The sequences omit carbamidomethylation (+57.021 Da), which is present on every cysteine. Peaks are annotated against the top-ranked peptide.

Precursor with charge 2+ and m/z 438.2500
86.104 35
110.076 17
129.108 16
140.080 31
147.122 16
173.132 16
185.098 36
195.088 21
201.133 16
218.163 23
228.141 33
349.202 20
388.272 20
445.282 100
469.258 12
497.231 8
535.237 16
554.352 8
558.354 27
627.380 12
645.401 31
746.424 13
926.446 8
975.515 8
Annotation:
445.282 → y5
558.354 → y6
627.380 → y7-18
645.401 → y7
Peptide call: ETSLGGLAK
Certainty: 90%
Calculated mass: 874.4760 Da | Error: +10.8 ppm | Order taken from the database: E1-T2, G5-K9

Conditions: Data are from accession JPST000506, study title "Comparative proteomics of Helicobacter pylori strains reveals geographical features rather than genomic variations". Enzyme used for proteolysis: trypsin.